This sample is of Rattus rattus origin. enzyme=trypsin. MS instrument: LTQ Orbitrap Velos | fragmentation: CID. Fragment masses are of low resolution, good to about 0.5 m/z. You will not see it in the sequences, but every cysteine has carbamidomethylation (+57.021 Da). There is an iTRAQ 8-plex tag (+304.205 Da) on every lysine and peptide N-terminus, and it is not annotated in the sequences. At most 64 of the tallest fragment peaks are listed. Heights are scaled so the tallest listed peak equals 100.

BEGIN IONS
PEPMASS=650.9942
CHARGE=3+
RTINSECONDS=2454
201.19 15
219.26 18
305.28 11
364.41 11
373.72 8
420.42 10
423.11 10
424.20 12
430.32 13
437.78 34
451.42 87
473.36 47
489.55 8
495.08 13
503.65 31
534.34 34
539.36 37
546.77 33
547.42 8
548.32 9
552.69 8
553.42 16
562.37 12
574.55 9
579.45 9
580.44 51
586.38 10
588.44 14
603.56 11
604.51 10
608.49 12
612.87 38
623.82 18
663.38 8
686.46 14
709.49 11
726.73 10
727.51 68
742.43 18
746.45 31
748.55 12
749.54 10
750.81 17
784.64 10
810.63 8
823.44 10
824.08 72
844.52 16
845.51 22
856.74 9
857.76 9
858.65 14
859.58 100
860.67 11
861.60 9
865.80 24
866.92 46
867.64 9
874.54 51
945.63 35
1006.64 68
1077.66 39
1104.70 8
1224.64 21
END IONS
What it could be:
1) DNPDLFAM(+15.99)M(+15.99)EK (0.99)
Calculated monoisotopic mass: 1949.9688 Da
Precursor mass error: -4.1 ppm
Explained intensity: 64%
Bond coverage: 9 of 10
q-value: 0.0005
Measured neutral mass: 1949.961 Da
Order not fixed by the main ion series: P3-D4
Labelled peaks: 451.42 y1, 580.44 y2, 727.51 y3, 364.41 y3²⁺, 874.54 y4, 437.78 y4²⁺, 945.63 y5, 473.36 y5²⁺, 546.77 y6²⁺, 603.56 y7²⁺, 420.42 b1, 534.34 b2, 746.45 b4, 373.72 b4²⁺, 859.58 b5, 430.32 b5²⁺, 1006.64 b6, 503.65 b6²⁺, 1077.66 b7, 539.36 b7²⁺, 1224.64 b8, 612.87 b8²⁺, 686.46 b9²⁺, 750.81 b10²⁺, 495.08 b6-H2O²⁺, 709.49 y9²⁺ or y3-H2O, 860.67 b5+i